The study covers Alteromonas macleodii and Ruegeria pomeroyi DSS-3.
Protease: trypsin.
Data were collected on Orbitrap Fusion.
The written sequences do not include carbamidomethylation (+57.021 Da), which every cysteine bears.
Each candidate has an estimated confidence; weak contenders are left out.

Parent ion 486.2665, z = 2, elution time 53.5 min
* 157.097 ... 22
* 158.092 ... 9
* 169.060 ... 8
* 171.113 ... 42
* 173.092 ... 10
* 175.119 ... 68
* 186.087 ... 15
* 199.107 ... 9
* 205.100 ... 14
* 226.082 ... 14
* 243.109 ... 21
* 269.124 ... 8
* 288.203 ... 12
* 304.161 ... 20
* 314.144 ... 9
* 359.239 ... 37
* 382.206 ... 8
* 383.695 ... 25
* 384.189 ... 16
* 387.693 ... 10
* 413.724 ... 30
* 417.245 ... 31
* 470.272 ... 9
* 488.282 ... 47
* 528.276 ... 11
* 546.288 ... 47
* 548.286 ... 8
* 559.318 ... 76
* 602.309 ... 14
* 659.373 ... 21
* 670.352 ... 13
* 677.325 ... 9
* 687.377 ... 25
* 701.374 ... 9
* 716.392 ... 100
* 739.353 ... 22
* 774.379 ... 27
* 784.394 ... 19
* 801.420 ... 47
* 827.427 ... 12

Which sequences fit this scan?
GLNQAEALR (high, 99%)

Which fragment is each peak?
- 158.092: y1-NH3
- 171.113: b2
- 175.119: y1
- 243.109: internal-NQ
- 288.203: y2
- 359.239: y3
- 470.272: y4-H2O
- 488.282: y4
- 559.318: y5
- 670.352: y6-NH3
- 687.377: y6
- 784.394: y7-NH3
- 801.420: y7
Probably co-isolated: AGQGLEIER (2+, m/z 486.76): y2 304.161, b4 314.144, y3 417.245, y4 546.288, y5 659.373, y6 716.392